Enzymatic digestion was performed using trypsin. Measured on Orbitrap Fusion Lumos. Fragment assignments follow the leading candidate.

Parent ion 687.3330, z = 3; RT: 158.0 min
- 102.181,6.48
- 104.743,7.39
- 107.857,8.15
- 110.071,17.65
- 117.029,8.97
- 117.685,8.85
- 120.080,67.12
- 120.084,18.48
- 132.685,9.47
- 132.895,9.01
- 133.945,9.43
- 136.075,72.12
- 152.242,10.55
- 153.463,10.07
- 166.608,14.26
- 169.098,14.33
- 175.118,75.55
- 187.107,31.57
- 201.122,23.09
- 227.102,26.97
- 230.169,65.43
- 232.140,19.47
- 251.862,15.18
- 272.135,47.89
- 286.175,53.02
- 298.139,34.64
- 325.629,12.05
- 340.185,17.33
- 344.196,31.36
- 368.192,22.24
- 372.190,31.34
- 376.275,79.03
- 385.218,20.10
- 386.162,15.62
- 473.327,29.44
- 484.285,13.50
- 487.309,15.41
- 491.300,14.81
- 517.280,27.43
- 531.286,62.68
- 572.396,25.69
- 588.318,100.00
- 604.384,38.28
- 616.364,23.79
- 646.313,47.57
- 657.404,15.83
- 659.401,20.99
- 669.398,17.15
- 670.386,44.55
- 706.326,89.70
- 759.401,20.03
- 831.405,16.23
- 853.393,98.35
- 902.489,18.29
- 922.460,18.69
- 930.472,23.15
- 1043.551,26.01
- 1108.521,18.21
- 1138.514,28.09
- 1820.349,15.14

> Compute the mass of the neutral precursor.
M = (m/z − 1.00728) × 3 = 2058.977 Da.

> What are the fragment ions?
- 175.12: y1
- 232.14: y2
- 531.29: y5
- 646.31: y6
- 759.40: y7
- 922.46: y8
- 1108.52: y10
- 706.33: b4
- 853.39: b5
- 1138.51: b8
- 120.08: immonium F
- 136.08: immonium Y
- 230.17: whole tag

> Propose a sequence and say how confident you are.
(tmt)-EMTDFVADYLDGIEGR
Reliability: 99%
Runners-up: none found

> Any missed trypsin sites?
No.

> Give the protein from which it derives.
Growth factor receptor bound protein 10 (GRB10, A0ABI7X492), residues 536 to 551.

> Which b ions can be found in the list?
b4, b5 and b8.

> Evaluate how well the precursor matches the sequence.
The error is 0.0 ppm relative to the theoretical m/z of 687.3330.